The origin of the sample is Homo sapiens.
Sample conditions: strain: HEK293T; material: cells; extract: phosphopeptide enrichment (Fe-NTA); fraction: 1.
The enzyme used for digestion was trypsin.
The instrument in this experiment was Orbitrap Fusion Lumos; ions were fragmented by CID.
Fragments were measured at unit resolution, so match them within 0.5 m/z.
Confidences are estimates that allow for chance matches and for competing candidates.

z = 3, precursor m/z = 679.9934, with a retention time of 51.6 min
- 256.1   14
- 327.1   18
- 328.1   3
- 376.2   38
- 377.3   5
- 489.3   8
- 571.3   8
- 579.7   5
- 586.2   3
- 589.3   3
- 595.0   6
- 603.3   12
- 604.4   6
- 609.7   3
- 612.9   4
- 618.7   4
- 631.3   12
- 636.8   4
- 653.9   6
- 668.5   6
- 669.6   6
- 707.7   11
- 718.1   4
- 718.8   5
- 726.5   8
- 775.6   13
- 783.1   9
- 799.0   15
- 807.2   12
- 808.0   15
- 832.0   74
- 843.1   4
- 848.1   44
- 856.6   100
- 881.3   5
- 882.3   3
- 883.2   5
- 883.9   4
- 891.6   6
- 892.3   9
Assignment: [Acetyl]-AAAAPDSRVS[Phospho]EEENLK[TMT6plex] [90%]; [Acetyl]-AAAAPDS[Phospho]RVSEEENLK[TMT6plex] [10%]
Too few site-determining ions to place the modification firmly.
Modifications: acetylation on the N-terminus, phosphorylation on S10 and a TMT 6/10/11-plex tag on K16
Precursor error: -1.7 ppm
Share of listed intensity explained: 72%
Bond coverage: 8 of 15
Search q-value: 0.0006
Protein's organism: Homo sapiens
Peak labels (top candidate):
- 256.1   14 (b3)
- 327.1   18 (b4)
- 328.1   3 (?)
- 376.2   38 (y1)
- 377.3   5 (y1 13C)
- 489.3   8 (y2)
- 571.3   8 (y12+++)
- 579.7   5 (?)
- 586.2   3 (?)
- 589.3   3 (?)
- 595.0   6 (?)
- 603.3   12 (y3)
- 604.4   6 (y3 13C)
- 609.7   3 (?)
- 612.9   4 (?)
- 618.7   4 (?)
- 631.3   12 (?)
- 636.8   4 (?)
- 653.9   6 (b12++)
- 668.5   6 (?)
- 669.6   6 (b13-H3PO4++)
- 707.7   11 (?)
- 718.1   4 (?)
- 718.8   5 (?)
- 726.5   8 (b14-H3PO4++)
- 775.6   13 (b14++)
- 783.1   9 (b15-H3PO4++)
- 799.0   15 (y11-H2O++)
- 807.2   12 (?)
- 808.0   15 (y11++)
- 832.0   74 (b15++)
- 843.1   4 (y13-H3PO4++)
- 848.1   44 (?)
- 856.6   100 (y12++)
- 881.3   5 (b9)
- 882.3   3 (b9 13C)
- 883.2   5 (?)
- 883.9   4 (?)
- 891.6   6 (?)
- 892.3   9 (y13++)